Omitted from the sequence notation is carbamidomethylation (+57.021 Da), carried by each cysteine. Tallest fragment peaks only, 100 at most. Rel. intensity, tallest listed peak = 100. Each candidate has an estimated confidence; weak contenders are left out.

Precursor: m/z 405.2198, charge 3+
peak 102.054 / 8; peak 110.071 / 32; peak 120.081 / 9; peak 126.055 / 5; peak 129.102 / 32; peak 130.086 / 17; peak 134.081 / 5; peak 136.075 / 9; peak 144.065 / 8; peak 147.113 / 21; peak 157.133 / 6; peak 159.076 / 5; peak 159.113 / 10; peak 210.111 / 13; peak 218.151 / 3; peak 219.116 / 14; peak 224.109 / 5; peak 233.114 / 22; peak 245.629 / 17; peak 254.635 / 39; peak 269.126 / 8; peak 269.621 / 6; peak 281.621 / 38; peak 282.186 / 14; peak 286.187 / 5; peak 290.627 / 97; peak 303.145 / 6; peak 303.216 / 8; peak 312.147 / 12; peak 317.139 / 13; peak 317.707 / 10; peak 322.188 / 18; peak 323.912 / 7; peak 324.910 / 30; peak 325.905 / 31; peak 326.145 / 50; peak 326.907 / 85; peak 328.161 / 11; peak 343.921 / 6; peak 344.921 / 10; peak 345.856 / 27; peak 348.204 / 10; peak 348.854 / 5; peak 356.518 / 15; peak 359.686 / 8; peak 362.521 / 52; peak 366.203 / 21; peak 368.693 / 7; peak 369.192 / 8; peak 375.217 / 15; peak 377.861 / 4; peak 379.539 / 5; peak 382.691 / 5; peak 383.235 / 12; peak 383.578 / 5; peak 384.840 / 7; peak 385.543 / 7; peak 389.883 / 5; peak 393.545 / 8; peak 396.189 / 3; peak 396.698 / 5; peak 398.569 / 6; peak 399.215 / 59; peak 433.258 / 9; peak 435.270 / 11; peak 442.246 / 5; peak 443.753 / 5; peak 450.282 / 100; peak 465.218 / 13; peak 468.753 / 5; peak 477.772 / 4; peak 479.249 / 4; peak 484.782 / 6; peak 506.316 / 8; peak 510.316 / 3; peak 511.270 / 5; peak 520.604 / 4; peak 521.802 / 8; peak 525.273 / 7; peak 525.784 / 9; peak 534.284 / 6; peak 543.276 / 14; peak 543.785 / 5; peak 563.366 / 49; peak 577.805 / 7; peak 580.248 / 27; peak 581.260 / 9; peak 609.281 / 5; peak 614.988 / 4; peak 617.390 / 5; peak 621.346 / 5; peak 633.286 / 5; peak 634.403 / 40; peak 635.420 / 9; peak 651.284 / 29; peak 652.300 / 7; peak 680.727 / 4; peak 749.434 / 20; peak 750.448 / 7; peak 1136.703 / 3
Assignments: 147.11 -> y1 +K, 303.22 -> y2 +R, 450.28 -> y3 +F, 563.37 -> y4 +I, 282.19 -> y4²⁺, 634.40 -> y5 +A, 317.71 -> y5²⁺, 749.43 -> y6 +D, 375.22 -> y6²⁺, 443.75 -> y7²⁺ +H, 521.80 -> y8²⁺ +R, 348.20 -> y8³⁺, 328.16 -> b2 +(+42.01)-ER, 465.22 -> b3 +H, 233.11 -> b3²⁺, 580.25 -> b4 +D, 290.63 -> b4²⁺, 651.28 -> b5 +A, 326.15 -> b5²⁺, 382.69 -> b6²⁺ +I, 129.10 -> y1-H2O, 130.09 -> y1-NH3, 286.19 -> y2-NH3, 433.26 -> y3-NH3, 224.11 -> b3-H2O²⁺, 281.62 -> b4-H2O²⁺, 317.14 -> b5-H2O²⁺, 525.27 -> b8-H2O²⁺, 144.07 -> a1, 399.22 -> parent-H2O³⁺, 102.05 -> imm. E, 110.07 -> imm. H, 120.08 -> imm. F
Interpretation: (+42.01)-ERHDAIFRK
Assignment confidence: secure
Mods: acetylation on the N-terminus
Chemical formula: C53H84N18O15
Share of listed intensity explained: 53%
Source protein: Eukaryotic translation initiation factor 4 gamma 2 (EIF4G2, P78344)
Position in protein: 72-80
Observed mass: 1212.638 Da
Stretches of unproven order: none

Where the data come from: Sample from Homo sapiens. Enzyme: trypsin. Acquired with HCD fragmentation.